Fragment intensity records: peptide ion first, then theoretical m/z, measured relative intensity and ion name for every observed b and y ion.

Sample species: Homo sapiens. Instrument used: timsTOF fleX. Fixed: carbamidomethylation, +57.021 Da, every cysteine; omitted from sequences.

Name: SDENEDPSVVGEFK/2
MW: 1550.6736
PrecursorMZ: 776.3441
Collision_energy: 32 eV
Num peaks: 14
294.181 66 y(2)
423.224 40 y(3)
446.152 48 b(4)
480.245 66 y(4)
575.194 60 b(5)
579.314 79 y(5)
690.221 100 b(6)
765.414 40 y(7)
862.467 67 y(8)
973.375 43 b(9)
977.494 24 y(9)
1072.443 49 b(10)
1106.536 30 y(10)
1220.579 18 y(11)

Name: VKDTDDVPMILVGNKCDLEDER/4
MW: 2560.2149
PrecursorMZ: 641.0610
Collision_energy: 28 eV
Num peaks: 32
304.162 47 y(2)
331.161 76 y(5)(2+)
337.653 80 b(6)(2+)
343.198 36 b(3)
419.188 44 y(3)
532.737 38 y(8)(2+)
548.231 30 y(4)
557.776 43 b(10)(2+)
559.272 39 b(5)
589.759 51 y(9)(2+)
614.318 37 b(11)(2+)
618.270 73 y(10)(2+)
661.315 39 y(5)
667.804 34 y(11)(2+)
674.299 52 b(6)
724.346 92 y(12)(2+)
749.385 58 b(14)(2+)
773.368 58 b(7)
776.342 18 y(6)
780.888 100 y(13)(2+)
846.408 58 y(14)(2+)
870.420 39 b(8)
894.935 39 y(15)(2+)
936.373 17 y(7)
950.961 48 b(17)(2+)
1001.461 41 b(9)
1059.496 42 y(18)(2+)
1064.468 31 y(8)
1114.545 23 b(10)
1178.511 50 y(9)
1227.629 25 b(11)
1235.532 65 y(10)

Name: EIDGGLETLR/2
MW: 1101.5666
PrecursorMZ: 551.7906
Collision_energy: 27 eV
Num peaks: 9
389.251 27 y(3)
472.204 11 b(5)
518.293 36 y(4)
585.288 6 b(6)
631.377 27 y(5)
688.399 27 y(6)
745.420 57 y(7)
860.447 100 y(8)
973.531 3 y(9)

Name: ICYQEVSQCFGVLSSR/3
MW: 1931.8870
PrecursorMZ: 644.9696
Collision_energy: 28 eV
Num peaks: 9
349.183 100 y(3)
463.232 87 y(8)(2+)
565.244 86 b(4)
618.357 26 y(6)
694.286 46 b(5)
765.425 26 y(7)
793.355 10 b(6)
925.456 53 y(8)
1008.445 53 b(8)

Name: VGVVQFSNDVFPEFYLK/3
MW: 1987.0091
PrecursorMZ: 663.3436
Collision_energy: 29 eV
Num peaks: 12
355.234 27 b(4)
398.716 46 y(6)(2+)
472.250 43 y(7)(2+)
483.293 15 b(5)
630.361 51 b(6)
699.371 36 y(5)
717.393 28 b(7)
796.424 100 y(6)
943.492 59 y(7)
946.463 31 b(9)
1045.531 20 b(10)
1271.631 31 y(10)